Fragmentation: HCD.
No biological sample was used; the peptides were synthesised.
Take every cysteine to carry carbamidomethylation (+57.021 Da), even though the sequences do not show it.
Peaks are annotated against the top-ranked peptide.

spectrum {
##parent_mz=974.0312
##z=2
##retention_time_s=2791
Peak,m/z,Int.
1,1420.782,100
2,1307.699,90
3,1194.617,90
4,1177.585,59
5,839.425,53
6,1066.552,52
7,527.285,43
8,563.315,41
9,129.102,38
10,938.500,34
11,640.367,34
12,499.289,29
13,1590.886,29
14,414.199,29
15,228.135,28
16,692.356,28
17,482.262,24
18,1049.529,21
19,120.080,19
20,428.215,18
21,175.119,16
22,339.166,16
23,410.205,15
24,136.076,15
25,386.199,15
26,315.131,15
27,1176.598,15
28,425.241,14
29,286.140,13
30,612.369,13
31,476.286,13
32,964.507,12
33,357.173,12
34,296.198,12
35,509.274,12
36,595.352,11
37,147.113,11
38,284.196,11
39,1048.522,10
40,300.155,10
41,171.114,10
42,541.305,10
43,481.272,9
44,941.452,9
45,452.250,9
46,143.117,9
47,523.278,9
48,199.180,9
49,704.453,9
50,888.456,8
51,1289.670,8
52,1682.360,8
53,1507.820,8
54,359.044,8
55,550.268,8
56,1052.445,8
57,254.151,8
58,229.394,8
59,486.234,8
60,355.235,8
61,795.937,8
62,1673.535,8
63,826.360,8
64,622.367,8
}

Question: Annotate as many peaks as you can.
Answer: y1 +K 147.113, y5 476.286, y6 +S 563.315, y7 +E 692.356, y8 +F 839.425, y9 +V 938.500, y10 +Q 1066.552, y11 +Q 1194.617, y12 +I 1307.699, y13 +L 1420.782, y15 +GI 1590.886, y15++ 795.937, b3 +GAV 228.135, b4 +E 357.173, b5 +G 414.199, b6 +I 527.285, b7 +L 640.367, y1-H2O 129.102, y10-NH3 1049.529, y11-H2O 1176.598, y11-NH3 1177.585, y12-H2O 1289.670, b4-H2O 339.166, b6-H2O 509.274, a6 499.289, a7 612.369, AV-CO internal 143.117, AV internal 171.114, GIL internal 284.196, VEG internal 286.140, AVE internal 300.155, LIQ internal 355.235, immonium F 120.080

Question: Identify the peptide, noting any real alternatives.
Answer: GAVEGILIQQVFESGGSKK
Assignment confidence: very high, 99%

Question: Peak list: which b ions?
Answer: b3, b4, b5, b6 and b7.

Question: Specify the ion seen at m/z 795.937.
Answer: Peak at m/z 795.937, assigned y15++: the last 15 residues (GILIQQVFESGGSKK), charge 2+.